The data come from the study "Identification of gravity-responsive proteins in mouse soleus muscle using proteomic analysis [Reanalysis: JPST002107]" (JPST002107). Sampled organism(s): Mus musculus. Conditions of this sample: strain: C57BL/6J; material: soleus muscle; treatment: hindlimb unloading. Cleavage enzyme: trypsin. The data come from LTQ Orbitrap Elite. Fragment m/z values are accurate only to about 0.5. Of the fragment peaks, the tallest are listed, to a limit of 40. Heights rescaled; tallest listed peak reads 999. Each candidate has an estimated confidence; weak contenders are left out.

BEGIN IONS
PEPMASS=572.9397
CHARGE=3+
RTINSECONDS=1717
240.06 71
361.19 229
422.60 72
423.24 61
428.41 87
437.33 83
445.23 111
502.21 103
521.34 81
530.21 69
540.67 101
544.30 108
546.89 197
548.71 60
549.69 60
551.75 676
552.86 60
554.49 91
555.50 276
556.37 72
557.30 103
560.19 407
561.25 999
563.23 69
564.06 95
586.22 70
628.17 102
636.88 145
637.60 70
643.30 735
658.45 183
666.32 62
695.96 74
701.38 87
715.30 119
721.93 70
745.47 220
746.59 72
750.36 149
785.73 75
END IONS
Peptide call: (cam)-QAEEAEEQSNVNLAK - 55%; QAE(cam)EAEEQSNVNLAK - 10%
Interpreted peaks for the first candidate:
- b2-NH3, 240.06
- b7²⁺, 422.60
- y8-H2O²⁺ or y4-NH3, 428.41
- y8²⁺, 437.33
- y4, 445.23
- y9²⁺, 502.21
- b9-H2O²⁺, 521.34
- b9²⁺, 530.21
- y5, 544.30
- y10-H2O²⁺, 557.30
- b5, 586.22
- b11²⁺, 636.88
- y6, 658.45
- y12²⁺, 666.32
- b6, 715.30
- y13-H2O²⁺, 721.93
- y7, 745.47
- y7 iso1, 746.59
- b13²⁺, 750.36